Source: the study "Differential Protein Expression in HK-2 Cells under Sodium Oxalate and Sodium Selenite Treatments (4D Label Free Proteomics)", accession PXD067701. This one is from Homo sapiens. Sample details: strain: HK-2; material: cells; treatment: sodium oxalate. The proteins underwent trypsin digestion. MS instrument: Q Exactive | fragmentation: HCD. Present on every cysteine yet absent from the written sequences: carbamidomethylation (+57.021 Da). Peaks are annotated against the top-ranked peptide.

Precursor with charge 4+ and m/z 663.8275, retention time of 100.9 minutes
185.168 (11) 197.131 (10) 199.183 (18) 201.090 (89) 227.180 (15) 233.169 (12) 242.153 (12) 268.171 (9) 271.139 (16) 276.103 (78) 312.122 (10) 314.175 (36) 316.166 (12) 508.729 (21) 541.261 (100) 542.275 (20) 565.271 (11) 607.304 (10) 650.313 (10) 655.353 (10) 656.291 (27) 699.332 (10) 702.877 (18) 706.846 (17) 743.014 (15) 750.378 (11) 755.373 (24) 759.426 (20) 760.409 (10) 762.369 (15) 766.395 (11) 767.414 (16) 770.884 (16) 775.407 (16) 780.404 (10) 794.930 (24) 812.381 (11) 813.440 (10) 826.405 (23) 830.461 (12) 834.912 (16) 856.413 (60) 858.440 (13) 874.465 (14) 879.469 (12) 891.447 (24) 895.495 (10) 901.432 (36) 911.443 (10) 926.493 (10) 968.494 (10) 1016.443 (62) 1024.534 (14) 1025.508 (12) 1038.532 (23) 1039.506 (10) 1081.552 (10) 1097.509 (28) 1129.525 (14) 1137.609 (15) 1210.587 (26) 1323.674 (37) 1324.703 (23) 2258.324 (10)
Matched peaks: 201.09 (b2); 271.14 (y4++); 314.18 (b3); 508.73 (y8++); 541.26 (y4); 565.27 (y9++); 656.29 (y5); 856.41 (y7); 1016.44 (y8); 1129.53 (y9)
Top candidate: AELLMSLHDLDVGEICTVDPCHK
Posterior probability: 0.90
Next best: n/a
Modifications: only the fixed ones
Calculated mass: 2651.2393 Da
Precursor error: +15.6 ppm
Share of listed intensity explained: 33%
Backbone bonds with an ion: 7 of 22
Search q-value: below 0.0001
Source protein: Negative elongation factor B (NELFB, Q8WX92)
Observed mass: 2651.281 Da
Residues the ladder does not order: A1-E2, L4-E14, T17-V18, P20-K23